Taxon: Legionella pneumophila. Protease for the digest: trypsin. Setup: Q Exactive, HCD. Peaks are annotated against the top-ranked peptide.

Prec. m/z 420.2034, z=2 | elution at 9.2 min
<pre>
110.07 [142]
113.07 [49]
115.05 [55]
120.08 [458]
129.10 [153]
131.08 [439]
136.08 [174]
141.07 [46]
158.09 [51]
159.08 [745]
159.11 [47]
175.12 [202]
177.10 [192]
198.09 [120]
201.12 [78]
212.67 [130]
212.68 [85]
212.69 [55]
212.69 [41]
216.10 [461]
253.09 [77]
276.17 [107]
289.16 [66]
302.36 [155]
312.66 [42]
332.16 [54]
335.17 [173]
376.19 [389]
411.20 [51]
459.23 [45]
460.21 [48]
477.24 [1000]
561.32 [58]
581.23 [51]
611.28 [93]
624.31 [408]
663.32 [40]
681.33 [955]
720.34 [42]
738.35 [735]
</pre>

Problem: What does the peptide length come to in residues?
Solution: 8 residues long.

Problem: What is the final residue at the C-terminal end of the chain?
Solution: R, that is, arginine.

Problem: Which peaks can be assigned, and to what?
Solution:
175.12,y1 +R
289.16,y2 +N
376.19,y3 +S
477.24,y4 +T
624.31,y5 +F
312.66,y5^2
681.33,y6 +G
738.35,y7 +G
159.08,b2 +TG
216.10,b3 +G
158.09,y1-NH3
459.23,y4-H2O
460.21,y4-NH3
663.32,y6-H2O
332.16,y6-H2O^2
720.34,y7-H2O
141.07,b2-H2O
198.09,b3-H2O
131.08,a2
411.20,parent-H2O^2
115.05,internal GG
120.08,imm(F)

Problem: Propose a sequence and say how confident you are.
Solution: TGGFTSNR (very high)

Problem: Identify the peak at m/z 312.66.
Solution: The ion y5^2 gives the peak at m/z 312.66; it corresponds to the last 5 residues (FTSNR), charge 2+.

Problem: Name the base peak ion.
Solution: m/z 477.24 is labelled y4, which refers to the last 4 residues (TSNR), charge 1+.

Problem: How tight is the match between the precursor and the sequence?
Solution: The calculated m/z is 420.2039, so the error is -1.3 ppm.